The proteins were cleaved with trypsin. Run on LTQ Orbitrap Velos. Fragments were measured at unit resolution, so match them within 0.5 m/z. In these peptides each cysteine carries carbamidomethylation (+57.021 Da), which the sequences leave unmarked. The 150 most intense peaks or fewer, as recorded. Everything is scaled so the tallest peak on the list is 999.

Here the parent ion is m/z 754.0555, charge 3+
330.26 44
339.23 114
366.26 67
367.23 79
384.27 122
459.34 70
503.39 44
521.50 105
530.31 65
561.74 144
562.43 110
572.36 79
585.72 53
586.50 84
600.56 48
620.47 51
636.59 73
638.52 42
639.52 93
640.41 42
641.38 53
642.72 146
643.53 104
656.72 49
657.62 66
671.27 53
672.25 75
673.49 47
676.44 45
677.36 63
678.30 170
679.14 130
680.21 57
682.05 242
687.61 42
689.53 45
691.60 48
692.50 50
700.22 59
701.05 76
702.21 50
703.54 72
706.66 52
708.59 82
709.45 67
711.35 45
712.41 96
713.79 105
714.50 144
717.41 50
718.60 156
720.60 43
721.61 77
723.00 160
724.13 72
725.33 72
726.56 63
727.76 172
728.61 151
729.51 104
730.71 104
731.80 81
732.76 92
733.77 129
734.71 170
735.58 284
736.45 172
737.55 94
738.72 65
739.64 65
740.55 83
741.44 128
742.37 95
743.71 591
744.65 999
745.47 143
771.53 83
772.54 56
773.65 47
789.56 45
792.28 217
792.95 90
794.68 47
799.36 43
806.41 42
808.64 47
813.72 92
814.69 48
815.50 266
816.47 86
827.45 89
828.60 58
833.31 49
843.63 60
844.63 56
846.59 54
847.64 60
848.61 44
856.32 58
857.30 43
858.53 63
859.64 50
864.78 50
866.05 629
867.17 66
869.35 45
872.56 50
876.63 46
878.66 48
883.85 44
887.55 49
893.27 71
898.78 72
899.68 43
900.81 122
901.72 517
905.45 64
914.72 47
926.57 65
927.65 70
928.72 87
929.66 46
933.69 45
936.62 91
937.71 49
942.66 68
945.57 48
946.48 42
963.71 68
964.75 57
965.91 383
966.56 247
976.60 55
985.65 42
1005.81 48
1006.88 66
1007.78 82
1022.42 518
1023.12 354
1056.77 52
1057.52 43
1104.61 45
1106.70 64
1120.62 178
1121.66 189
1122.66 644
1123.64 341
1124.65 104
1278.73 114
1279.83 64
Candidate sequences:
#1 SELEAFEVALEN(+0.98)VRPTVEVK: 90%
Modified residues: deamidation on N12
Calculated monoisotopic mass: 2259.1634 Da
Cleavages seen: 10 of 19
Measured neutral mass: 2259.145 Da
Stretches of unproven order: S1-E2, E11-N12, V13-K20
Annotation:
330.26  b3
459.34  b4
530.31  b5
586.50  y10^2+
642.72  y11^2+
677.36  b6
678.30  y12^2+
806.41  b7
866.05  y15^2+
901.72  y16^2+
905.45  b8
927.65  y8
965.91  y17^2+
976.60  b9
1022.42  y18^2+